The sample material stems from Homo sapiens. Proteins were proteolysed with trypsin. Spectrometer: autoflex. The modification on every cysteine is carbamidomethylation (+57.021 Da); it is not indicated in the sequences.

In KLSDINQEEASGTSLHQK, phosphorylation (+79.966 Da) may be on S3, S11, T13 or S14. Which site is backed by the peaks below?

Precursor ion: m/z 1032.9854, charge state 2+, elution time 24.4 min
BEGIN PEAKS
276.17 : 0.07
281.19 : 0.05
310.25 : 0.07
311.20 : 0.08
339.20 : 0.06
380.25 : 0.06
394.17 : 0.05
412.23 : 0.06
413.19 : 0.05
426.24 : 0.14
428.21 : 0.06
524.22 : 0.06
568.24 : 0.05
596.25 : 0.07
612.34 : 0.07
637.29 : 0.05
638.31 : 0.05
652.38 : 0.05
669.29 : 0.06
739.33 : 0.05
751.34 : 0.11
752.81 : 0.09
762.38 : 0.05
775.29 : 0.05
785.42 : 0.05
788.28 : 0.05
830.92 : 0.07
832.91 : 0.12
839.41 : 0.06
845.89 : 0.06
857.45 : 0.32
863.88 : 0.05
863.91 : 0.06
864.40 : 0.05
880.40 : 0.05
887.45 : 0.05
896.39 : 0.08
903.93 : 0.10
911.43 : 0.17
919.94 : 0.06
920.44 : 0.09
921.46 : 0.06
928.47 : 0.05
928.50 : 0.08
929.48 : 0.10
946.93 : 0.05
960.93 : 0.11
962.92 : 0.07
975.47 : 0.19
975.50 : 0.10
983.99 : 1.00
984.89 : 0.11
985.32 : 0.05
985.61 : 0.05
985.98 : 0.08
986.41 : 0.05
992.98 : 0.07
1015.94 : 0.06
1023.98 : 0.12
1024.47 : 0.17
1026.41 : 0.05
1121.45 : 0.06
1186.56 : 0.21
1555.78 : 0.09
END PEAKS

b6 at 751.34, y8 at 857.45 and y11 at 1186.56 can be explained by S3 but not by S11. b6 at 751.34, y8 at 857.45 and y11 at 1186.56 will fit S3 but will not fit T13. S3 accounts for b6 at 751.34, y8 at 857.45 and y11 at 1186.56, which S14 cannot do. S3 is the site: KLS(ph)DINQEEASGTSLHQK.

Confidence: firm
Labelled peaks: 412.23: y3, 612.34: y5, 857.45: y8, 928.50: y9, 1186.56: y11, 524.22: b4, 637.29: b5, 751.34: b6, 762.38: y14-H2O 2+, 919.94: y17-H3PO4 2+, 311.20: b3-H3PO4, 426.24: b4-H3PO4, 596.25: b10-NH3 2+, 1555.78: b15-H3PO4, 983.99: prec-H3PO4 2+, 1023.98: prec-H2O 2+, 1024.47: prec-NH3 2+, 920.44: y17-H3PO4 2+ isotope